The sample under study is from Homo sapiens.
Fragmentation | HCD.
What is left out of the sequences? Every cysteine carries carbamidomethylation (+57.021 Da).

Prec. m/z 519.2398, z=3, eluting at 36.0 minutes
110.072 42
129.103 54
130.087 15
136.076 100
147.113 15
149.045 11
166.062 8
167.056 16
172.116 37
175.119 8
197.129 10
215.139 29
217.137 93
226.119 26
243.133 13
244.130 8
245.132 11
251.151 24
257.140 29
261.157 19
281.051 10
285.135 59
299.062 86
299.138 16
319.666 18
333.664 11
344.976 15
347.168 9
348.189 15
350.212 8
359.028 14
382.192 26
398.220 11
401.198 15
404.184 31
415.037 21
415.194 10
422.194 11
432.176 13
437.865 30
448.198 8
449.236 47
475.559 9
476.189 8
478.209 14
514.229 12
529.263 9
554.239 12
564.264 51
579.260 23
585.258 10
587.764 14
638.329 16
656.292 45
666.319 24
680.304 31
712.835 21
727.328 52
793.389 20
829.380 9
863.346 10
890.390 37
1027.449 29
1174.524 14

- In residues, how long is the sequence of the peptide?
  Peptide length = 12 residues.

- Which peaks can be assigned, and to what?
  136.076: immonium Y, 217.137: a2, 285.135: internal-HF, 129.103: y1-H2O, 727.328: y6, 564.264: y5, 449.236: y4, 656.292: y10^2+, 110.072: immonium H, 890.390: y7, 437.865: y10^3+, 257.140: internal-HF-CO, 1027.449: y8, 382.192: b3, 251.151: internal-LH, 666.319: b5, 712.835: y11^2+, 261.157: y2, 348.189: y3, 130.087: y1-NH3, 147.113: y1, 1174.524: y9, 587.764: y9^2+, 514.229: y8^2+, 554.239: b8^2+, 245.132: b2, 422.194: internal-HFH, 398.220: internal-LHF, 333.664: b5^2+, 585.258: internal-HFHY, 415.194: b6^2+, 529.263: b4, 475.559: y11^3+, 829.380: b6, 448.198: internal-FHY, 244.130: y2-NH3

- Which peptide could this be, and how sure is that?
  MLHFHYYDTSNK, 99%